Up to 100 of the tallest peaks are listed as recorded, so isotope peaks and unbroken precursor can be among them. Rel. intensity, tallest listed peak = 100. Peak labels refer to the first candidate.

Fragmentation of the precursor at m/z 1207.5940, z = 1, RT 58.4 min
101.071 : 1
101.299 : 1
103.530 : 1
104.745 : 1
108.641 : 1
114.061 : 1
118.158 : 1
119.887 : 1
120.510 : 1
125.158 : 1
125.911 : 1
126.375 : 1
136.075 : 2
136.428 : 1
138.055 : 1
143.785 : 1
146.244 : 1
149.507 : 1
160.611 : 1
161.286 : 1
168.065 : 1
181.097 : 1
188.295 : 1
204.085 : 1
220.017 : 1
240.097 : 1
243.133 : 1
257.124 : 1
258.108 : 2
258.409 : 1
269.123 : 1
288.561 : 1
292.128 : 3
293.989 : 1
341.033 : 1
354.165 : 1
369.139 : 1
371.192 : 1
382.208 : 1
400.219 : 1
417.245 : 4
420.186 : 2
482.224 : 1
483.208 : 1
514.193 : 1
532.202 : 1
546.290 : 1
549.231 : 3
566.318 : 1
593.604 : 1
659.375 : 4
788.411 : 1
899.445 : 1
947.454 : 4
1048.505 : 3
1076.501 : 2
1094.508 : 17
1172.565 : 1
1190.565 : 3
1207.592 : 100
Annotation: 417.245 [y3] | 546.290 [y4] | 659.375 [y5] | 788.411 [y6] | 292.128 [b2] | 420.186 [b3] | 549.231 [b4] | 947.454 [b7] | 1076.501 [b8] | 243.133 [y2-H2O] | 899.445 [y7-NH3] | 532.202 [b4-NH3] | 1048.505 [a8] | 1190.565 [precursor-NH3] | 1207.592 [precursor] | 240.097 [internal QE-H2O] | 257.124 [internal QQ] | 258.108 [internal QE] | 371.192 [internal QEL] | 101.071 [Q immonium] | 136.075 [Y immonium]
Putative peptide: YQQELEREL
Estimated confidence: confident
Next best: nothing close
Formula: C52H82N14O19; Monoisotopic mass: 1206.5881 Da; Precursor error: -1.1 ppm; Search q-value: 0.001; Protein: ATP synthase peripheral stalk subunit F6, mitochondrial (ATP5PF, P18859); Residues: 67-75; Species: Homo sapiens; Observed mass: 1206.587 Da; Order taken from the database: Y1-Q2

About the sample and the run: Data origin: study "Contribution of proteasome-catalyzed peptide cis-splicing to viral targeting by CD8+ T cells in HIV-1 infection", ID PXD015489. The sample under study is from Homo sapiens. The sample: strain: CD4.221 HLA-C*03:03 transfectant; material: B cell line cells; treatment: HIV-1 NL4-3 infection; extract: HLA class I-bound peptides (W6/32 immunoprecipitation). Enzyme field: none; sample not digested. Recorded on Orbitrap Fusion Lumos.